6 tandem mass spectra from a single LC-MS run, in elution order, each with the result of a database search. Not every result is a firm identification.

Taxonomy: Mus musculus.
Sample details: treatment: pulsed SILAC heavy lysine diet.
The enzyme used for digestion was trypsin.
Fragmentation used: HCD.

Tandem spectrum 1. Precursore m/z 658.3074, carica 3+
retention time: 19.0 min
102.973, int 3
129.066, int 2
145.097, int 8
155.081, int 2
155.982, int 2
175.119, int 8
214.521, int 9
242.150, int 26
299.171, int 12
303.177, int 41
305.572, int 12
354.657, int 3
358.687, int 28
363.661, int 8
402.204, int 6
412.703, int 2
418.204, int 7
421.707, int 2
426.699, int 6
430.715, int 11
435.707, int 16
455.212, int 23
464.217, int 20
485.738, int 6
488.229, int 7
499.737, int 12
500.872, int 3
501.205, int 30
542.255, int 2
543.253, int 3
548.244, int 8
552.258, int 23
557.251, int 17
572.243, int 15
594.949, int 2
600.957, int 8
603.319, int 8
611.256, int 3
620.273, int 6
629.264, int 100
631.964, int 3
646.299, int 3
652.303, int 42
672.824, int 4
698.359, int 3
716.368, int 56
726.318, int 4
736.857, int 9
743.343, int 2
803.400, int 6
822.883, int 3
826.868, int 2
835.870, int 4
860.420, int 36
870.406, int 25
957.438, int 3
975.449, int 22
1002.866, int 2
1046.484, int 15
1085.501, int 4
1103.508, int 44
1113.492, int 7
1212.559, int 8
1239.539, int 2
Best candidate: not identified

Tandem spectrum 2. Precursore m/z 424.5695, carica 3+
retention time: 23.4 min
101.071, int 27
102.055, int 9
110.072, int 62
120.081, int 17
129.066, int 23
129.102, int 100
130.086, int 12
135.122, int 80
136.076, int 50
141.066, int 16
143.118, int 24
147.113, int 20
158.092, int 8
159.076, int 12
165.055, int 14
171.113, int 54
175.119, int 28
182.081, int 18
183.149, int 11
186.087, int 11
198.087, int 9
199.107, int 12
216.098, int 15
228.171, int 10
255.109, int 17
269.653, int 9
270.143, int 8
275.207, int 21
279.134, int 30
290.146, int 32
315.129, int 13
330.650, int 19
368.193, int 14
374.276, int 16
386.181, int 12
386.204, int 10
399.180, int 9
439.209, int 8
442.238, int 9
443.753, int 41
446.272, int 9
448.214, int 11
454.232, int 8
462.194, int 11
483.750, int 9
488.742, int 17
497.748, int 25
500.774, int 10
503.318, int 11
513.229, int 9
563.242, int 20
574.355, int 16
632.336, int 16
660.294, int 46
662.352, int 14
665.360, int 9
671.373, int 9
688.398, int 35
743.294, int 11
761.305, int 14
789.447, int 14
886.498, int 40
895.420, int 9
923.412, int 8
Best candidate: LGTNPTNAEVKK [very high, 99%]
Interpreted peaks:
- imm E, 102.055
- y(1)-H2O, 129.102
- y(1)-NH3, 130.086
- a(2), 143.118
- y(1), 147.113
- b(2), 171.113
- y(2), 275.207
- internal-NAE, 315.129
- b(4)-H2O, 368.193
- y(3), 374.276
- b(4), 386.204
- y(8)²⁺, 443.753
- y(9)²⁺, 500.774
- y(4), 503.318
- internal-PTNAE, 513.229
- y(5), 574.355
- y(6)-NH3, 671.373
- y(6), 688.398
- y(7), 789.447
- y(8), 886.498

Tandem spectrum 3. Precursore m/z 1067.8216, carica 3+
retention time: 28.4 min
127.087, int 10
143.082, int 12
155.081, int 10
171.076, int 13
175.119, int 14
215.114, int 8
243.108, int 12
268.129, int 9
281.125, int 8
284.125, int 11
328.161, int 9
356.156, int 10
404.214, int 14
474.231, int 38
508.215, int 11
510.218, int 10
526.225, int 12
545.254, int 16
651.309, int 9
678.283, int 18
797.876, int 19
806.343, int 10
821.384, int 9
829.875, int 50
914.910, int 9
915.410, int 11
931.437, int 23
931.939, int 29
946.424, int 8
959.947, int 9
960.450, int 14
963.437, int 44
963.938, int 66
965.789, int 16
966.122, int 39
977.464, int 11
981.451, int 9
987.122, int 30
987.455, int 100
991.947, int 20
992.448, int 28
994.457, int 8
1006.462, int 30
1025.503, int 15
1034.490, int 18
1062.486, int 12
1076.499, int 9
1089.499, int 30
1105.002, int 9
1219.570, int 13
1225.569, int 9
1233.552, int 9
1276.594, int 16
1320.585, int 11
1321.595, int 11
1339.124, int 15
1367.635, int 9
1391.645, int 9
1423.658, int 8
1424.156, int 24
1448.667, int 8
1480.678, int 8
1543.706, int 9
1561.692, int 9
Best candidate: GGAGP(ox)P(ox)GPEGGKGPAGPP(ox)GPP(ox)GASGSP(ox)GLQGM(ox)P(ox)GER [moderate, 75%]
Interpreted peaks:
- y(1), 175.119
- a(4), 215.114
- b(4), 243.108
- internal-P(ox)GP, 268.129
- internal-GP(ox)P(ox), 284.125
- a(5), 328.161
- b(5), 356.156
- y(4), 474.231
- b(7)-H2O, 508.215
- internal-P(ox)P(ox)GPE, 510.218
- b(7), 526.225
- y(10)²⁺, 545.254
- y(6), 678.283
- y(17)-CH4SO²⁺, 797.876
- y(7), 806.343
- y(17)²⁺, 829.875
- y(19)²⁺, 914.910
- y(19)²⁺+i, 915.410
- y(20)-CH4SO²⁺, 931.437
- y(20)-CH4SO²⁺+i, 931.939
- y(21)-CH4SO²⁺, 959.947
- y(21)-CH4SO²⁺+i, 960.450
- y(20)²⁺, 963.437
- y(20)²⁺+i, 963.938
- y(21)²⁺, 991.947
- y(21)²⁺+i, 992.448
- b(12), 994.457
- y(10)-CH4SO, 1025.503
- y(10), 1089.499
- b(27)-NH3²⁺, 1105.002
- b(15), 1219.570
- y(27)²⁺, 1225.569
- y(12), 1233.552
- b(16), 1276.594
- y(13), 1320.585
- y(13)+i, 1321.595
- y(31)²⁺, 1423.658
- y(31)²⁺+i, 1424.156
- b(19), 1543.706
- y(16), 1561.692

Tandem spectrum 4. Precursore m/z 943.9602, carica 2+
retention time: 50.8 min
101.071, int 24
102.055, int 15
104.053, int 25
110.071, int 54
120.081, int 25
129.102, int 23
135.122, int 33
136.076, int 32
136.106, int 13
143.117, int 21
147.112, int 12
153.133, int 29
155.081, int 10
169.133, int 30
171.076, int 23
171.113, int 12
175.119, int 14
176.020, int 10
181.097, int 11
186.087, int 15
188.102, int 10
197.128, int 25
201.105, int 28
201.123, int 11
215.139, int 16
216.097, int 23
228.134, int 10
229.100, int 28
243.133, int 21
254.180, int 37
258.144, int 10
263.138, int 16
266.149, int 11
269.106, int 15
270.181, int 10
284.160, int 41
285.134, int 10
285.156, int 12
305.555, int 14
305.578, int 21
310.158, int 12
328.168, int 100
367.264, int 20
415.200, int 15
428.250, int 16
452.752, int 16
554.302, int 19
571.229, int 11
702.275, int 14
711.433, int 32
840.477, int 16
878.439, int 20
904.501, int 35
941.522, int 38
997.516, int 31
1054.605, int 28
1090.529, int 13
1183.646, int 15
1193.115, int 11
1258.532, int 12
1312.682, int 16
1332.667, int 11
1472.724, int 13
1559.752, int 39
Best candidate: MPVSC(cam)EELTEGSSLLTK(+6) [very high, 99%]
Interpreted peaks:
- imm E, 102.055
- imm M, 104.053
- y(1)-H2O, 135.122
- y(1)-NH3, 136.106
- y(1), 153.133
- a(2), 201.105
- b(2), 229.100
- y(2), 254.180
- internal-PVS-H2O, 266.149
- internal-PVS, 284.160
- b(3)-H2O, 310.158
- b(3), 328.168
- y(3), 367.264
- b(4), 415.200
- internal-PVSC(cam)EE, 702.275
- y(7), 711.433
- y(8), 840.477
- y(16)²⁺, 878.439
- y(9), 941.522
- y(10), 1054.605
- y(11), 1183.646
- y(12), 1312.682
- y(13), 1472.724
- y(14), 1559.752

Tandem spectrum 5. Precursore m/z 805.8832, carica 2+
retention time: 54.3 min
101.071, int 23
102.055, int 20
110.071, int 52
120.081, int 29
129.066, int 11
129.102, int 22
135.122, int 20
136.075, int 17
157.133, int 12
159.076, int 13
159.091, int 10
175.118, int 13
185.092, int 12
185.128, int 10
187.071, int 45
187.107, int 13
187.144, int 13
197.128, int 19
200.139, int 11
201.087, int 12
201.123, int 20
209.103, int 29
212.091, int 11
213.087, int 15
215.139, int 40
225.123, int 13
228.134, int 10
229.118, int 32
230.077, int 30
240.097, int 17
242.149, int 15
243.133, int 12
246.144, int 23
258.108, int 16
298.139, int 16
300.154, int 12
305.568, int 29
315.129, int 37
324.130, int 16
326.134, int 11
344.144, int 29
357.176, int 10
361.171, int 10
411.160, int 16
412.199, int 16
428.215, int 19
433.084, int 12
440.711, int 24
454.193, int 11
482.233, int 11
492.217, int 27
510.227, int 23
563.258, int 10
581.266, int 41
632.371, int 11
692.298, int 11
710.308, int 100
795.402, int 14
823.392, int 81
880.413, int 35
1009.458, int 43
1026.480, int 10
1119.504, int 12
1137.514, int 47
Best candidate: HADSVAELGEQIDNL [very high, 99%]
Interpreted peaks:
- imm Q, 101.071
- imm E, 102.055
- imm H, 110.071
- internal-AD-CO, 159.076
- internal-AD, 187.071
- internal-SV, 187.107
- internal-AE, 201.087
- b(2), 209.103
- internal-EL-CO, 215.139
- internal-EL-H2O, 225.123
- y(2)-H2O, 228.134
- y(2)-NH3, 229.118
- internal-DN, 230.077
- internal-EQ-H2O, 240.097
- internal-QI, 242.149
- internal-EL, 243.133
- y(2), 246.144
- internal-EQ, 258.108
- internal-VAE, 300.154
- internal-GEQ, 315.129
- b(3), 324.130
- y(3)-NH3, 344.144
- internal-QID, 357.176
- y(3), 361.171
- b(4), 411.160
- b(8)²⁺, 412.199
- internal-LGEQ, 428.215
- b(9)²⁺, 440.711
- a(5), 482.233
- b(5)-H2O, 492.217
- b(5), 510.227
- b(6)-H2O, 563.258
- b(6), 581.266
- b(7)-H2O, 692.298
- b(7), 710.308
- a(8), 795.402
- b(8), 823.392
- b(9), 880.413
- b(10), 1009.458
- b(11)-H2O, 1119.504
- b(11), 1137.514

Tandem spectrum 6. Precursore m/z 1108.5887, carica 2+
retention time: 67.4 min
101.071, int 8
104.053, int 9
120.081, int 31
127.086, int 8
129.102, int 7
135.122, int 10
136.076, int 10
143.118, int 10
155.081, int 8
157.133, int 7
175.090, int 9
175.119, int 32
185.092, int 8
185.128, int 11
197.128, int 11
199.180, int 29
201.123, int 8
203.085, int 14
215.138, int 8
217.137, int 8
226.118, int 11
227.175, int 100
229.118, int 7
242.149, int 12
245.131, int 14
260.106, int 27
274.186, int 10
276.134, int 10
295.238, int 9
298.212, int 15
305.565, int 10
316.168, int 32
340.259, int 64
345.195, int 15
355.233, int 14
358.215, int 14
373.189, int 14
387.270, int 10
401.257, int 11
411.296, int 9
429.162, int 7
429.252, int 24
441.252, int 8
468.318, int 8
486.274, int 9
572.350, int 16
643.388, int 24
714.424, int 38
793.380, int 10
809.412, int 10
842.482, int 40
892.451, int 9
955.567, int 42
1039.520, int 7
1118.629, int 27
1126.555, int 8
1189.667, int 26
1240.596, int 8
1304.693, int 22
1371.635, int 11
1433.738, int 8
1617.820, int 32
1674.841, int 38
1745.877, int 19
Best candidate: LLLMAGPSEDAYLQAANALVR [very high, 99%]
Interpreted peaks:
- imm Q, 101.071
- imm M, 104.053
- internal-GP-CO, 127.086
- imm Y, 136.076
- internal-GP, 155.081
- internal-AL-CO, 157.133
- internal-MA-CO, 175.090
- y(1), 175.119
- internal-PS, 185.092
- internal-AL, 185.128
- a(2), 199.180
- internal-MA, 203.085
- internal-LM-CO, 217.137
- internal-AGP, 226.118
- b(2), 227.175
- internal-LQ, 242.149
- internal-LM, 245.131
- internal-MAG, 260.106
- y(2), 274.186
- internal-LMA, 316.168
- b(3), 340.259
- internal-LLM, 358.215
- internal-LMAG, 373.189
- y(3), 387.270
- internal-PSED, 429.162
- internal-LLMA, 429.252
- y(5), 572.350
- y(6), 643.388
- y(7), 714.424
- y(15)²⁺, 809.412
- y(8), 842.482
- y(9), 955.567
- y(10), 1118.629
- y(11), 1189.667
- y(12), 1304.693
- y(13), 1433.738
- y(15), 1617.820
- y(16), 1674.841
- y(17), 1745.877